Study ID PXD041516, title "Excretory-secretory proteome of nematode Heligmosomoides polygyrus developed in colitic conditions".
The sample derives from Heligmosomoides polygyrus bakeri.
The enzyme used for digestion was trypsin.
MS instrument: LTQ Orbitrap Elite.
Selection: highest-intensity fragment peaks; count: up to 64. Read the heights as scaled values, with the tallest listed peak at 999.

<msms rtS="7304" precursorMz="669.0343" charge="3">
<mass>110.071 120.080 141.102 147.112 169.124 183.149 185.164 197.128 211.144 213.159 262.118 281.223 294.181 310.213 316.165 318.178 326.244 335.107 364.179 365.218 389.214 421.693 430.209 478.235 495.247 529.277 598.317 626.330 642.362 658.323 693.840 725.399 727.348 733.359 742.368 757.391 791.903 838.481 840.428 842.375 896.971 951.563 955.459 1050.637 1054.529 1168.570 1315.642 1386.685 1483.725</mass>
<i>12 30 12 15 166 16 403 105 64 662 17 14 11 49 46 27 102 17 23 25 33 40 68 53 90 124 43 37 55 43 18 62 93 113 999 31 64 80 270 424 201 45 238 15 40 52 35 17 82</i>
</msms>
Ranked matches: {"VILPVPAFNVIN(+0.98)GGSHAGNK": "99%"}
Mods: deamidation on N12
Calculated monoisotopic mass: 2004.0793 Da
Mass error: +0.9 ppm
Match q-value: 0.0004
Neutral mass: 2004.081 Da
Order not shown by the fragments: V1-I2, G13-H16, G18-N19
Fragment matches: {"147.112": "y1", "318.178": "y3", "389.214": "y4", "727.348": "y8", "364.179": "y8++", "842.375": "y9", "421.693": "y9++", "955.459": "y10", "478.235": "y10++", "1054.529": "y11", "1168.570": "y12", "1315.642": "y13", "658.323": "y13++", "1386.685": "y14", "693.840": "y14++", "1483.725": "y15", "742.368": "y15++", "791.903": "y16++", "840.428": "y17++", "896.971": "y18++", "598.317": "y18+++", "213.159": "b2", "326.244": "b3", "951.563": "b9", "1050.637": "b10", "733.359": "y15-H2O++", "185.164": "a2", "183.149": "internal LP-CO", "197.128": "internal PV", "211.144": "internal LP", "262.118": "internal FN", "294.181": "internal PVP", "310.213": "internal LPV", "316.165": "internal PAF", "365.218": "internal PVPA", "430.209": "internal PAFN", "529.277": "internal PAFNV", "626.330": "internal PVPAFN", "642.362": "internal PAFNVI", "110.071": "imm(H)", "120.080": "imm(F)"}